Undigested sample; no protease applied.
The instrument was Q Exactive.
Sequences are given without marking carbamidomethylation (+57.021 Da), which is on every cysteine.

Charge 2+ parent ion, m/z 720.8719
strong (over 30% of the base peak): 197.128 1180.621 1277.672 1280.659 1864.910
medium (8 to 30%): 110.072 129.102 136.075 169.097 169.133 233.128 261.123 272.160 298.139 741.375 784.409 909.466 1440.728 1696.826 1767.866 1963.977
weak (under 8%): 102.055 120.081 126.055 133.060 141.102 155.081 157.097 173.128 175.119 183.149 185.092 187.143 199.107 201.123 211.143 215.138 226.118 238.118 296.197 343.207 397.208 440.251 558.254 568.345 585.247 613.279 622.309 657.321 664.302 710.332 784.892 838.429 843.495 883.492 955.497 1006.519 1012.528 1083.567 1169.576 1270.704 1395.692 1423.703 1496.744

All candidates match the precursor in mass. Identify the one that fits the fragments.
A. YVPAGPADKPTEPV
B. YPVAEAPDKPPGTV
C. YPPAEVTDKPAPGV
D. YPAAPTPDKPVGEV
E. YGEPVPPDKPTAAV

The peptide is YPPAEVTDKPAPGV (C). The number of matched b and y ions is 2 for A, 3 for B, 13 for C, 3 for D and 1 for E.

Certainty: very strong
Labelled peaks: {"imm(E)": 102.055, "imm(Y)": 136.075, "y2-H2O": 157.097, "int. APG": 226.118, "a2": 233.128, "b2": 261.123, "y3": 272.160, "int. PAE": 298.139, "int. PAEV": 397.208, "y5": 440.251, "b5": 558.254, "y6": 568.345, "int. PAEVTD": 613.279, "b6": 657.321, "y8": 784.409, "y9": 883.492, "y10": 1012.528, "y11": 1083.567, "b11": 1169.576, "y12": 1180.621, "y13": 1277.672, "precursor": 1440.728}